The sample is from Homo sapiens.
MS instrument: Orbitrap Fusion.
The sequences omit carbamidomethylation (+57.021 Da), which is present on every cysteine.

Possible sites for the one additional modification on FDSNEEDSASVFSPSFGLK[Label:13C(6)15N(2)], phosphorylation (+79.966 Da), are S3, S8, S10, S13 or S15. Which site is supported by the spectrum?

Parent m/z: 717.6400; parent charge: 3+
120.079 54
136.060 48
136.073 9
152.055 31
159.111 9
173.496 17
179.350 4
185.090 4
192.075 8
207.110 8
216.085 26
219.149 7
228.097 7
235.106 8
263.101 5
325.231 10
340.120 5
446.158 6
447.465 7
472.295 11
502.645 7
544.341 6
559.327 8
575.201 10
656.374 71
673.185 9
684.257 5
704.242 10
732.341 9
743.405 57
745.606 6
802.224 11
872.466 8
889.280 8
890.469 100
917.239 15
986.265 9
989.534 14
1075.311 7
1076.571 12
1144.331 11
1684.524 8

The site that agrees with b5 at 673.185, b6 at 802.224 and b7 at 917.239 is S3 and not S8. On the basis of b6 at 802.224, b7 at 917.239 and y10 at 1076.571, the site that fits is S3, not S10. Modification at S3 explains y7 at 743.405, y8 at 890.469 and b7 at 917.239; modification at S13 does not. The modification is on S3: FDS[Phospho]NEEDSASVFSPSFGLK[Label:13C(6)15N(2)].

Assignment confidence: firm, 99%
Peak identities: 325.23 = y3, 472.30 = y4, 559.33 = y5, 656.37 = y6, 743.41 = y7, 890.47 = y8, 989.53 = y9, 1076.57 = y10, 263.10 = b2, 673.19 = b5, 802.22 = b6, 917.24 = b7, 1075.31 = b9, 872.47 = y8-H2O, 446.16 = b4-H3PO4, 575.20 = b5-H3PO4, 704.24 = b6-H3PO4, 986.27 = b8-H2O, 1144.33 = b10-H2O, 235.11 = a2, 185.09 = int. SP, 120.08 = imm(F)